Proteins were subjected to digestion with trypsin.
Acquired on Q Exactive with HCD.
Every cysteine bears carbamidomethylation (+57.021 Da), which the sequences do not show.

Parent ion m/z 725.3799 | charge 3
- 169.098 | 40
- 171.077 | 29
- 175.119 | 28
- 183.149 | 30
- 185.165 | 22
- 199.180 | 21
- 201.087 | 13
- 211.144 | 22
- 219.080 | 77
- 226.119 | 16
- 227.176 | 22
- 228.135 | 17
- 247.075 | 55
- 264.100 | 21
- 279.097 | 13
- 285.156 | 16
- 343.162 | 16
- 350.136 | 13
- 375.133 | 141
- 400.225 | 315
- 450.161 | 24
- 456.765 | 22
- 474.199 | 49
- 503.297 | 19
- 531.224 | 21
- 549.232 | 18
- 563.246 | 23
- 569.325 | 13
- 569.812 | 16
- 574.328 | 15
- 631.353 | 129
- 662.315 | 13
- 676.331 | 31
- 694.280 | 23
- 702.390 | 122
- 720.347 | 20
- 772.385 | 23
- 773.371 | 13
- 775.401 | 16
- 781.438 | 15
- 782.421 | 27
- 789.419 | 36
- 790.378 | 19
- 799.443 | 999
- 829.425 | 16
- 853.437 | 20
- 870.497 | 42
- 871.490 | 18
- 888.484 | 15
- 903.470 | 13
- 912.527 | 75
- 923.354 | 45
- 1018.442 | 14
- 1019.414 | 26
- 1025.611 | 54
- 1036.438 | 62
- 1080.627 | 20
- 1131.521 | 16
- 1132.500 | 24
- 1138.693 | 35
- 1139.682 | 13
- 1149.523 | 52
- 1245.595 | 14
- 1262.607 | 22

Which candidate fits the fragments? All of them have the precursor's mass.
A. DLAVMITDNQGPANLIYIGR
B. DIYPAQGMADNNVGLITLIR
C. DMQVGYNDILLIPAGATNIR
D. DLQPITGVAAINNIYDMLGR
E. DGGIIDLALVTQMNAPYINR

C fits best.

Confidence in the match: very high
Fragment ions: 169.098 int PA | 175.119 y1 | 183.149 int IP-CO | 199.180 int IL-CO | 211.144 int IP | 219.080 a2 | 226.119 int PAG | 227.176 int IL | 228.135 int QV | 247.075 b2 | 285.156 int QVG | 343.162 int NDI | 375.133 b3 | 400.225 y8++ | 450.161 int GYND | 456.765 y9++ | 474.199 b4 | 503.297 y4 | 531.224 b5 | 574.328 y5 | 631.353 y6 | 694.280 b6 | 702.390 y7 | 781.438 y8-H2O | 782.421 y8-NH3 | 799.443 y8 | 912.527 y9 | 923.354 b8 | 1019.414 b9-NH3 | 1025.611 y10 | 1036.438 b9 | 1131.521 b10-H2O | 1132.500 b10-NH3 | 1138.693 y11 | 1149.523 b10 | 1245.595 b11-NH3 | 1262.607 b11